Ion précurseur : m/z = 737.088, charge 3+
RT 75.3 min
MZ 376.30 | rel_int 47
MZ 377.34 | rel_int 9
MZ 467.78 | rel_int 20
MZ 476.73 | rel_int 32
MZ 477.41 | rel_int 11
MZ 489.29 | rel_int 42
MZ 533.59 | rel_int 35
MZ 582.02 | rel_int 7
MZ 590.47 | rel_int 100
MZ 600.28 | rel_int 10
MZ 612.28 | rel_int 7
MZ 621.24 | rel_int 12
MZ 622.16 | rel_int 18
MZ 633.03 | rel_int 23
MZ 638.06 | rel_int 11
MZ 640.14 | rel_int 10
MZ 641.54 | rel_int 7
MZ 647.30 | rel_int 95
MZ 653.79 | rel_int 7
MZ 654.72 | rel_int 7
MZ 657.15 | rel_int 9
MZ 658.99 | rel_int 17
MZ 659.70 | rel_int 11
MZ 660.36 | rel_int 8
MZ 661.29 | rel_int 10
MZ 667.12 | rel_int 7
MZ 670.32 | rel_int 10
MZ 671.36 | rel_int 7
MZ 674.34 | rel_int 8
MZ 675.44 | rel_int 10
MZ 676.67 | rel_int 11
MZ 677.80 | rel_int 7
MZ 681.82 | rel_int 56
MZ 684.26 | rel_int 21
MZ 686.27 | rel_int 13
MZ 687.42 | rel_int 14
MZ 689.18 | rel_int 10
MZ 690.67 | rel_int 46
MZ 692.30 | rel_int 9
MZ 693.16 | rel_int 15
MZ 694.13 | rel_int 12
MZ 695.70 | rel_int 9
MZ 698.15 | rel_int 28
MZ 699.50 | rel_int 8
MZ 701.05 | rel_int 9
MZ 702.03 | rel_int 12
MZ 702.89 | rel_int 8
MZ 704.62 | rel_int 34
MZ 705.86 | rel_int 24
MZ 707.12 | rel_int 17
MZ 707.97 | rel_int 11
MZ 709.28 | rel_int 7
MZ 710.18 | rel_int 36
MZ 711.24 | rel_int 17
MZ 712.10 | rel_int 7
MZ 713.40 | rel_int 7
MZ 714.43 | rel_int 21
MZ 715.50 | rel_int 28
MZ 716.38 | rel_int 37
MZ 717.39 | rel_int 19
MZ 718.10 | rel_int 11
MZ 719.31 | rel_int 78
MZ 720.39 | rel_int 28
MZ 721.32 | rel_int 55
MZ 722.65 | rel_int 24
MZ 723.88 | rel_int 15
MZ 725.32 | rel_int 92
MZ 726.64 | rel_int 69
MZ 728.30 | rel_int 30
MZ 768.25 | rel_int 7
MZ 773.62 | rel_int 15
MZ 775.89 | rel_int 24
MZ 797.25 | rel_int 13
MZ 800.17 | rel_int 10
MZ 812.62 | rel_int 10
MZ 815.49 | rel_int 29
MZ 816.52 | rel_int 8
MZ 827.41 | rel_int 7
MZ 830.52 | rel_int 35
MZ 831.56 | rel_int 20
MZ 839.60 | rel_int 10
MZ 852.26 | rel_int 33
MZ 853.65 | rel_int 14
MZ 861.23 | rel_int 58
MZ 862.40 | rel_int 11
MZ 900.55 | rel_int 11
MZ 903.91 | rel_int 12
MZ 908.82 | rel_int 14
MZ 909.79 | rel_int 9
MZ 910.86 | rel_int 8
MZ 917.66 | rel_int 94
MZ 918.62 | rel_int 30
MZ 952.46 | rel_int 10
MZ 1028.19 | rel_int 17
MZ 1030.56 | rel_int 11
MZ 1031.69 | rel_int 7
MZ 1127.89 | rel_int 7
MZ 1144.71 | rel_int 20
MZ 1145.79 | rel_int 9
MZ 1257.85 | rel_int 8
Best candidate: (tmt)-C(cam)PNLTHLNLSGNK(ac)IK(tmt)
Certainty: 99%
Elemental formula: C91[13C]8H167N25[15N]2O27S
Cleavages seen: 11 of 14
Source protein: Acidic leucine-rich nuclear phosphoprotein 32 family member A (ANP32A, P39687)
Species: Homo sapiens
Observed mass: 2208.242 Da
Order not fixed by the main ion series: C1-L4
Fragment annotation:
b8++	590.47
b9++	647.30
y6 or b14++	917.66
b11++	719.31
b13++	861.23
y1	376.30
b10++	690.67
y2	489.29
y5	830.52
b7++	533.59
b6++	476.73
b5	815.49
y10++	698.15
b12++	775.89
b4	714.43
y8	1144.71
y5 13C	831.56
y4	773.62
y6-NH3	900.55
b9-H2O++	638.06
b6	952.46
y8 13C	1145.79
y1 13C	377.34
y9	1257.85
b5 13C	816.52
y3-H2O	641.54

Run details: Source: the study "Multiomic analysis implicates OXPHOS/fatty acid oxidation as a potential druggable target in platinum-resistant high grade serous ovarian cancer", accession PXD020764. Derived from Homo sapiens. Recorded for this sample: material: cells; health: high grade serous ovarian cancer; extract: acetyl-lysine peptide enrichment (acetylome); multiplexed conditions: cell line pairs (platinum-sensitive and resistant), carboplatin 8 h, 24 h or vehicle, plus bridge channel. The peptides result from digestion with trypsin. Setup: Orbitrap Fusion, CID. Low-resolution MS/MS; allow 0.5 m/z on fragment masses.